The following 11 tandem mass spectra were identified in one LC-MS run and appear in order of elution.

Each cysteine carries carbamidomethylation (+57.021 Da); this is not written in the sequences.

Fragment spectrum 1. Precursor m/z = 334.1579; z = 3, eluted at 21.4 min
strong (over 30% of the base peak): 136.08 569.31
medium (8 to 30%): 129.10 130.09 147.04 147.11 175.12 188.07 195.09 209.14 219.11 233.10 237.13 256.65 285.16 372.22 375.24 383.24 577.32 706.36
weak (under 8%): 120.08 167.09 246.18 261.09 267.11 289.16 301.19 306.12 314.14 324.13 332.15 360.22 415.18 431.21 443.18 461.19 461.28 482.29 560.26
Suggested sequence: YMEGHHVK (very likely)
Mods: none
Formula: C44H65N13O12S
Precursor mass error: -7.7 ppm
Share of listed intensity explained: 47%
Bond coverage: 5 of 7
Residues whose order the peaks leave open: Y1-M2, G4-H5
Identified fragments: y1-H2O = 129.10 | y1-NH3 = 130.09 | imm(Y) = 136.08 | y1 = 147.11 | y2 = 246.18 | a2 = 267.11 | y5 2+ = 289.16 | internal EGH-H2O = 306.12 | internal EGH = 324.13 | internal GHH = 332.15 | y3 = 383.24 | internal GHHV = 431.21 | y5 = 577.32 | y6 = 706.36

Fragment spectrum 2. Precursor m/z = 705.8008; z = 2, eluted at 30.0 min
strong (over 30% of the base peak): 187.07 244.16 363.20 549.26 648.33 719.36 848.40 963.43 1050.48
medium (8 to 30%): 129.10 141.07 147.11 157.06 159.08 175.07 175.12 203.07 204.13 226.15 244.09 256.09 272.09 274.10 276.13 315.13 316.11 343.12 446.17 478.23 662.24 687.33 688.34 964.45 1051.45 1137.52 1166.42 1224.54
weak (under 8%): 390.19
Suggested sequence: ADSSSDEAVADTSR (near certain)
Mods: none
Formula: C53H87N17O28
Precursor mass error: -2.5 ppm
Share of listed intensity explained: 70%
Bond coverage: 11 of 13
Residues whose order the peaks leave open: A1-D2, T12-S13
Identified fragments: internal SS-H2O = 157.06 | a2 = 159.08 | internal SS = 175.07 | y1 = 175.12 | b2 = 187.07 | internal DS = 203.07 | b3-H2O = 256.09 | b3 = 274.10 | internal DEA = 316.11 | b4-H2O = 343.12 | y3 = 363.20 | y4 = 478.23 | y5 = 549.26 | y6 = 648.33 | y7 = 719.36 | y8 = 848.40 | y9 = 963.43 | y10 = 1050.48 | y11 = 1137.52 | y12 = 1224.54

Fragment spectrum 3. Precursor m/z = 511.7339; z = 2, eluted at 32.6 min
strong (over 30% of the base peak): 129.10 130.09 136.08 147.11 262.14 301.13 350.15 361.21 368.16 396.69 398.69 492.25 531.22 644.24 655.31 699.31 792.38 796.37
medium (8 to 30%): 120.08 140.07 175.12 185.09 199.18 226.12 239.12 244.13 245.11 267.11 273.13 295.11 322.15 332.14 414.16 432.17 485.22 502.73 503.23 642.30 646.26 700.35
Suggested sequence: ETHYMVDK (near certain)
Mods: none
Formula: C44H67N11O15S
Precursor mass error: -0.6 ppm
Share of listed intensity explained: 70%
Bond coverage: 6 of 7
Residues whose order the peaks leave open: E1-T2
Identified fragments: y1-H2O = 129.10 | y1-NH3 = 130.09 | imm(Y) = 136.08 | y1 = 147.11 | internal TH = 239.12 | y2-H2O = 244.13 | y2-NH3 = 245.11 | y2 = 262.14 | internal YM-CO = 267.11 | internal HY-CO = 273.13 | internal YM = 295.11 | internal HY = 301.13 | b3-H2O = 350.15 | y3 = 361.21 | b3 = 368.16 | y6 2+ = 396.69 | y4 = 492.25 | p-H2O 2+ = 502.73 | p-H2O 2+ M+1 = 503.23 | b4 = 531.22 | b5-H2O = 644.24 | y5 = 655.31 | y6 = 792.38

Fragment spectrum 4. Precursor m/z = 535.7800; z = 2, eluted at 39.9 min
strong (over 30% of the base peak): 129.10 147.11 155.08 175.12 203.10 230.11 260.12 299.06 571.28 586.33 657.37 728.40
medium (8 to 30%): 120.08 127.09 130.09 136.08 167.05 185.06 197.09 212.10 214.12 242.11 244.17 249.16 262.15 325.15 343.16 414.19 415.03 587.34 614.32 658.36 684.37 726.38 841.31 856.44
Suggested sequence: (ac)-ATQAAPASGVR (very likely)
Mods: acetylation on the N-terminus
Formula: C44H75N15O16
Precursor mass error: -5.8 ppm
Share of listed intensity explained: 34%
Bond coverage: 4 of 10
Residues whose order the peaks leave open: A1-Q3, P6-V10
Identified fragments: y1 = 175.12 | b2-H2O = 197.09 | b3-H2O = 325.15 | b3 = 343.16 | b4 = 414.19 | y6 = 586.33 | y7 = 657.37 | y8 = 728.40

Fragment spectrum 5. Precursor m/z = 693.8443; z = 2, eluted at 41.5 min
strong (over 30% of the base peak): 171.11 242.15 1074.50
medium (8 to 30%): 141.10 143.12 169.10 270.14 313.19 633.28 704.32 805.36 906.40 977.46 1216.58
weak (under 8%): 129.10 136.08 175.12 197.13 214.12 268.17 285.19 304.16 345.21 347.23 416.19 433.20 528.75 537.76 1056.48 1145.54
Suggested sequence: AVAAPATTAAEEER (near certain)
Mods: none
Formula: C57H95N17O23
Precursor mass error: -3.3 ppm
Share of listed intensity explained: 93%
Bond coverage: 11 of 13
Residues whose order the peaks leave open: A1-V2, A10-E11
Identified fragments: internal AP-CO = 141.10 | a2 = 143.12 | internal AP = 169.10 | b2 = 171.11 | y1 = 175.12 | b3 = 242.15 | internal PAT = 270.14 | a4 = 285.19 | y2 = 304.16 | b4 = 313.19 | y3 = 433.20 | y10-H2O 2+ = 528.75 | y10 2+ = 537.76 | y5 = 633.28 | y6 = 704.32 | y7 = 805.36 | y8 = 906.40 | y9 = 977.46 | y10-H2O = 1056.48 | y10 = 1074.50 | y11 = 1145.54 | y12 = 1216.58

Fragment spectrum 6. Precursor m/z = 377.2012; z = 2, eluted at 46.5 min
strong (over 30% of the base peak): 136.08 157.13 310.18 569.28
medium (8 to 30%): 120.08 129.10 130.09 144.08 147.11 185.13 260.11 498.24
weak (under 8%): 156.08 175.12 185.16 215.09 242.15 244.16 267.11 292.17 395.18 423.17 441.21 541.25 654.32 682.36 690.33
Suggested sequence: ALAGMYK (very likely)
Mods: none
Formula: C34H56N8O9S
Precursor mass error: -1.7 ppm
Share of listed intensity explained: 84%
Bond coverage: 5 of 6
Residues whose order the peaks leave open: G4-M5
Identified fragments: y1-H2O = 129.10 | y1-NH3 = 130.09 | imm(Y) = 136.08 | y1 = 147.11 | a2 = 157.13 | b2 = 185.13 | internal LAG = 242.15 | internal AGM = 260.11 | y2-H2O = 292.17 | y2 = 310.18 | internal AGMY = 423.17 | y4 = 498.24 | y5 = 569.28 | y6 = 682.36

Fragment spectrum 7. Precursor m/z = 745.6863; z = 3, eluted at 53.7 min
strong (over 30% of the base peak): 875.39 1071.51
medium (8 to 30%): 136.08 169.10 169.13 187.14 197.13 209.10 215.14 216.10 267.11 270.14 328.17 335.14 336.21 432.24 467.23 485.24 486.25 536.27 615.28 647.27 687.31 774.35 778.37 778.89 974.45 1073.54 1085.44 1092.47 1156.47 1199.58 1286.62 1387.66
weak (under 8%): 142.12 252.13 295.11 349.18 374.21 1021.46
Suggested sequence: LTMYGNPATSQPVTSSNHSSR (near certain)
Mods: none
Formula: C92H147N29O34S
Precursor mass error: -0.7 ppm
Share of listed intensity explained: 69%
Bond coverage: 12 of 20
Residues whose order the peaks leave open: L1-T2, M3-N6, P7-A8, S16-N17, S19-R21
Identified fragments: imm(Y) = 136.08 | internal PA = 169.10 | a2 = 187.14 | b2-H2O = 197.13 | b2 = 215.14 | internal SQ = 216.10 | internal PAT-H2O = 252.13 | internal PAT = 270.14 | internal MY = 295.11 | b3-H2O = 328.17 | internal YGN = 335.14 | y3 = 349.18 | internal PATSQ = 485.24 | y4 = 486.25 | y10 2+ = 536.27 | y6 = 687.31 | y7 = 774.35 | y15 2+ = 778.37 | y8 = 875.39 | y9 = 974.45 | y10 = 1071.51 | y11 = 1199.58 | y12 = 1286.62 | y13 = 1387.66

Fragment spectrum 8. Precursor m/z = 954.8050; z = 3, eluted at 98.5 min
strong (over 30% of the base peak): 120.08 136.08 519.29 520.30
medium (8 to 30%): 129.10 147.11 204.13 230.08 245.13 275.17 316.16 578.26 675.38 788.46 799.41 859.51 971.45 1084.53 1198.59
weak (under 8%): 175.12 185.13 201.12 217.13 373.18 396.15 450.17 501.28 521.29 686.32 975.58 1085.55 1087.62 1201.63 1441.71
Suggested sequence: FGSSVAHLGDLNQDGYNDIAIGVPFAGK (very likely)
Mods: none
Formula: C128H192N34O41
Precursor mass error: -1.8 ppm
Share of listed intensity explained: 79%
Bond coverage: 13 of 27
Residues whose order the peaks leave open: F1-H7, G9-D10, Q13-N17, D18-I19, G22-V23, P24-F25
Identified fragments: imm(F) = 120.08 | y1-H2O = 129.10 | imm(Y) = 136.08 | y1 = 147.11 | internal IA = 185.13 | y2 = 204.13 | internal PF-CO = 217.13 | internal ND = 230.08 | internal PF = 245.13 | y3 = 275.17 | internal PFA = 316.16 | internal PFAG = 373.18 | y5 = 519.29 | y7 = 675.38 | b7 = 686.32 | y8 = 788.46 | b8 = 799.41 | y9 = 859.51 | b10 = 971.45 | b11 = 1084.53 | y11 = 1087.62 | b12 = 1198.59

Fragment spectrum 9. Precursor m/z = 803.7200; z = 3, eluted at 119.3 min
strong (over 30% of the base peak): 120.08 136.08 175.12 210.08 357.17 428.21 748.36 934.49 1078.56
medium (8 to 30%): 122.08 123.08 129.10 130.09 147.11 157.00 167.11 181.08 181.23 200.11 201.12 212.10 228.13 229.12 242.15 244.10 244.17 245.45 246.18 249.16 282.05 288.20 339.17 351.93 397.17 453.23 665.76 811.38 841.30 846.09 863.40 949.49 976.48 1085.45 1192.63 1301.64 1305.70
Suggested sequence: DLQAICGLSCDELSSMVLELR (very likely)
Mods: only the fixed ones
Formula: C99H169N27O36S3
Precursor mass error: -0.2 ppm
Share of listed intensity explained: 26%
Bond coverage: 6 of 20
Residues whose order the peaks leave open: D1-L2, I5-L13, S14-E19
Identified fragments: y1 = 175.12 | a2 = 201.12 | b2 = 229.12 | y2 = 288.20 | b3-H2O = 339.17 | b3 = 357.17 | b4 = 428.21 | y8 = 934.49

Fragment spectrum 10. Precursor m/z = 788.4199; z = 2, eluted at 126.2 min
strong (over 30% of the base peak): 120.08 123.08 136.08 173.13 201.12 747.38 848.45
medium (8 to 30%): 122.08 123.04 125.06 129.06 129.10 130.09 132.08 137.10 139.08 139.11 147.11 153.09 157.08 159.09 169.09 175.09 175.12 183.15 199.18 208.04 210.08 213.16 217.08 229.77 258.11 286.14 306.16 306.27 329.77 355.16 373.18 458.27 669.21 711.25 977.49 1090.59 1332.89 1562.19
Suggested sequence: SLDGLLETMIQEVK (very likely)
Mods: none
Formula: C68H118N16O24S
Precursor mass error: +1.7 ppm
Share of listed intensity explained: 35%
Bond coverage: 6 of 13
Residues whose order the peaks leave open: S1-L2, D3-G4, T8-V13
Identified fragments: y1-H2O = 129.10 | y1-NH3 = 130.09 | y1 = 147.11 | a2 = 173.13 | b2 = 201.12 | internal LDG = 286.14 | b4-H2O = 355.16 | b4 = 373.18 | y7 = 848.45 | y8 = 977.49 | y9 = 1090.59

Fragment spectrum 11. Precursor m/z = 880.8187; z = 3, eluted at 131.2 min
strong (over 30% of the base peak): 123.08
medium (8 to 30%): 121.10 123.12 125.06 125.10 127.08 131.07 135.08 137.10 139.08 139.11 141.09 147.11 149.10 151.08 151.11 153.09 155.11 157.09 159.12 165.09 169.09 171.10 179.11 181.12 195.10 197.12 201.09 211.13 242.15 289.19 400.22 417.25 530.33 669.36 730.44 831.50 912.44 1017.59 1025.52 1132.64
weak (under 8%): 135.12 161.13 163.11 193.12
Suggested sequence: AEIQNLGGELIVSALDSVTSLIQAAK (very likely)
Mods: none
Formula: C115H198N30O40
Precursor mass error: -1.5 ppm
Share of listed intensity explained: 25%
Bond coverage: 12 of 25
Residues whose order the peaks leave open: A1-E2, I3-L6, G7-E9, I11-L15, S17-V18, S20-L21
Identified fragments: y1 = 147.11 | b2 = 201.09 | y3 = 289.19 | y4-NH3 = 400.22 | y4 = 417.25 | y5 = 530.33 | b6 = 669.36 | y7 = 730.44 | y8 = 831.50 | b9 = 912.44 | y10 = 1017.59 | b10 = 1025.52 | y11 = 1132.64

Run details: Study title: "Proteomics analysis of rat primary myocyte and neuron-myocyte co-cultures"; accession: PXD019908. This sample is of Rattus norvegicus origin. The sample: material: neonatal cardiomyocyte and sympathetic neuron co-culture cells; treatment: co-culture with sympathetic stellate neurons. Protease used: trypsin. Source instrument: Q Exactive.